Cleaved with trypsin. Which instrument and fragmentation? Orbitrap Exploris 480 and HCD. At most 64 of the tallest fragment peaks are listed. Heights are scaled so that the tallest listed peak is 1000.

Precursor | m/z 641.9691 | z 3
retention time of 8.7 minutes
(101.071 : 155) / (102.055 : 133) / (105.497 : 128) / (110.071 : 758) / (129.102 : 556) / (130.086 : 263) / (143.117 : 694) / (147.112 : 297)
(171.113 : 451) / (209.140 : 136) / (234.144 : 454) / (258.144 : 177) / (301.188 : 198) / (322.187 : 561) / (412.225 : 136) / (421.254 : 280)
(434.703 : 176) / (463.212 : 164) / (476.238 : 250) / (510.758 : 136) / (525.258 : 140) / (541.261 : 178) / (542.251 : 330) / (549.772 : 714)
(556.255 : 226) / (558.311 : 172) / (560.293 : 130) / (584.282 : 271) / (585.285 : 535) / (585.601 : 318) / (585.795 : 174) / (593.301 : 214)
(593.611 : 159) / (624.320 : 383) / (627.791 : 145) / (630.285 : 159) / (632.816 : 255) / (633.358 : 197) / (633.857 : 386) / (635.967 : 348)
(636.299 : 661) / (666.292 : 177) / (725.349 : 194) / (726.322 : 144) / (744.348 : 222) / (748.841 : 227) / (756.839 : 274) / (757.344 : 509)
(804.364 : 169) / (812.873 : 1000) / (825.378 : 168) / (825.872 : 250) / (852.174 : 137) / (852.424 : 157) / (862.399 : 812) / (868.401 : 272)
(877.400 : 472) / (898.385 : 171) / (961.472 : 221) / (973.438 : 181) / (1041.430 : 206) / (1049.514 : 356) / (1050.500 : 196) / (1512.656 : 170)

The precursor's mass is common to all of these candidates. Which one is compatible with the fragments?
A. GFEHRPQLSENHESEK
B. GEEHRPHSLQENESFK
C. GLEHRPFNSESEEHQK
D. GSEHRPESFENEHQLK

Answer: C, GLEHRPFNSESEEHQK. Compare the matched b and y ions: 2 for A, 2 for B, 15 for C and 1 for D.

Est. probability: 0.99
Ion assignments: 101.071 = Q immonium, 102.055 = E immonium, 110.071 = H immonium, 129.102 = y1-H2O+, 130.086 = y1-NH3+, 143.117 = a2+, 147.112 = y1+, 171.113 = b2+, 258.144 = y2-NH3+, 412.225 = y3+, 476.238 = b8++, 510.758 = b9-H2O++, 542.251 = y13+++, 584.282 = b10++, 627.791 = b11++, 635.967 = precursor-H2O+++, 636.299 = precursor-NH3+++, 666.292 = y11++, 744.348 = y12++, 756.839 = b13++, 757.344 = y6+, 804.364 = y13-NH3++, 812.873 = y13++, 825.378 = b14++, 825.872 = b14++ isotope, 868.401 = y14-H2O++, 877.400 = y14++, 973.438 = y8+, 1512.656 = b13+
Likely also present: IAHVHYVNDSK, 2+, precursor 641.83. Ions: 234.144 = y2+, 322.187 = b3+, 421.254 = b4+, 463.212 = y4+, 558.311 = b5+, 725.349 = y6+, 862.399 = y7+, 961.472 = y8+, 1049.514 = b9+